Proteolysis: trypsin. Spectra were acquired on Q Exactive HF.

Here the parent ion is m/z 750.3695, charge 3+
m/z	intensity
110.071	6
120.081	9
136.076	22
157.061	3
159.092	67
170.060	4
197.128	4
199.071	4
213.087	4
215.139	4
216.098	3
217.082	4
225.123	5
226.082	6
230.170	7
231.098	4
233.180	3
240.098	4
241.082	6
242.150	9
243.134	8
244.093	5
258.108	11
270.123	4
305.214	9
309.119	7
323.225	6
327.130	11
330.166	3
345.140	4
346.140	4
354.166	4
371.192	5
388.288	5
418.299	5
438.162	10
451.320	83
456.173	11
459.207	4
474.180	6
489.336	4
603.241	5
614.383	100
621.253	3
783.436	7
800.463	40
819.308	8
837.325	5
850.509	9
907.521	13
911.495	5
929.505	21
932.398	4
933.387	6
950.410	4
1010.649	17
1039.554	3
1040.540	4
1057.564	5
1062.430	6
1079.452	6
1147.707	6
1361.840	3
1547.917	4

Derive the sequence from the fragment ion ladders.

The precursor, m/z 750.3695 with charge state 3+, has neutral mass 2248.087 Da.

y ladder (C-terminus first), start = water + proton (19.018):
y1 451.320: +432.302 = K(+304.21)
y2 614.383: +163.063 = Y
y3 800.463: +186.080 = W
y4 929.505: +129.042 = E
y5 1057.564: +128.059 = Q
Delta (MH+ - last y): 1191.53 = an unassigned stretch

b ladder, read from the N-terminal end, beginning with a proton (1.007):
b2 244.093: +243.086 = a gap (could be D + Q, or E + N, or G + W, in either order)
b3 345.140: +101.047 = T
b4 474.180: +129.040 = E
b5 621.253: +147.073 = F
b7 837.325: +216.072 = a gap (could be D + T, or E + S, in either order)
b8 950.410: +113.085 = L/I
b9 1079.452: +129.042 = E

Given the precursor mass, the b ion at 1079.452 and the y ion at 1057.564 break bonds that are 113.09 apart: L/I

Sequence with mass gaps: {243.086}TEF{216.072}LELQEWYK[TMTpro]. L stands for leucine or isoleucine, which have the same mass.

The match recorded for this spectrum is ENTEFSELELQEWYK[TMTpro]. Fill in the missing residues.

243.086 = EN (calculated 243.086)
216.072 = SE (calculated 216.075)
Its calculated mass is 2248.086 Da, and the precursor gives 2248.087.

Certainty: 0.99
Fragment matches:
| m/z | ion |
|---|---|
| 614.383 | y2 |
| 451.320 | y1 |
| 159.092 | immonium W |
| 800.463 | y3 |
| 136.076 | immonium Y |
| 929.505 | y4 |
| 456.173 | b4-H2O |
| 327.130 | b3-H2O |
| 258.108 | int(QE) |
| 120.081 | immonium F |
| 242.150 | int(LQ) |
| 305.214 | tag ion |
| 819.308 | b7-H2O |
| 243.134 | int(EL) |
| 783.436 | y3-NH3 |
| 226.082 | b2-H2O |
| 474.180 | b4 |
| 1079.452 | b9 |
| 933.387 | b8-NH3 |
| 1062.430 | b9-NH3 |
| 244.093 | b2 |
| 371.192 | int(ELQ) |
| 603.241 | b5-H2O |
| 911.495 | y4-H2O |
| 837.325 | b7 |
| 225.123 | int(EL-H2O) |
| 1057.564 | y5 |
| 1040.540 | y5-NH3 |
| 950.410 | b8 |
| 459.207 | int(SELE) |
| 217.082 | int(SE) |
| 199.071 | int(SE-H2O) |
| 932.398 | b8-H2O |
| 231.098 | int(TE) |
| 345.140 | b3 |
| 215.139 | int(EL-CO) |
| 213.087 | int(TE-H2O) |
| 240.098 | int(QE-H2O) |
| 330.166 | int(SEL) |
| 1039.554 | y5-H2O |
| 216.098 | a2 |
| 621.253 | b5 |